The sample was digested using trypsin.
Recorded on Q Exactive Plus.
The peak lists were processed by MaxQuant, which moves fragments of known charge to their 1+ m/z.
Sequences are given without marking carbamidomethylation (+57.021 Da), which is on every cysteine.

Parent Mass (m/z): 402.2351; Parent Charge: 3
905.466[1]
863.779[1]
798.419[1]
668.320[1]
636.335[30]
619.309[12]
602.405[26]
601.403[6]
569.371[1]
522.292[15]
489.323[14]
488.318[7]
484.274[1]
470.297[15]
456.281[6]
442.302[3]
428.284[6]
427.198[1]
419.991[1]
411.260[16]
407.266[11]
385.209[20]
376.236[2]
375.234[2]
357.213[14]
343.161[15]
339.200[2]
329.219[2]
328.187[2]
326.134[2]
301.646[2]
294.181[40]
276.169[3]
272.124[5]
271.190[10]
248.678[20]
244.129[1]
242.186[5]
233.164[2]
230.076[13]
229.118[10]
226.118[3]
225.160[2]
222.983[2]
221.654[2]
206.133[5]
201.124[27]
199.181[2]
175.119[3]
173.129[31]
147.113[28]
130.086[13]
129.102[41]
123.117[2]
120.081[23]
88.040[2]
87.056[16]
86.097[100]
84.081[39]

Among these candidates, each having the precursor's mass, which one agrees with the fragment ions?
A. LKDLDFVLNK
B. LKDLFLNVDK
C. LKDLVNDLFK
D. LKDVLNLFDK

C

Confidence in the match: near certain, 99%
Peak annotations: imm(K-NH3) (84.081), imm(L/I) (86.097), imm(N) (87.056), imm(D) (88.040), imm(F) (120.081), y1-H2O (129.102), y1-NH3 (130.086), y1 (147.113), internal DL-CO (201.124), b2-NH3 (225.160), internal DL (229.118), internal ND (230.076), b2 (242.186), internal KD (244.129), y2-H2O (276.169), y2 (294.181), internal DLV (328.187), a3 (329.219), b3-H2O (339.200), internal NDL (343.161), b3 (357.213), y3 (407.266), a4 (442.302), internal KDLV (456.281), b4 (470.297), y4 (522.292), b5 (569.371), y5-NH3 (619.309), y5 (636.335)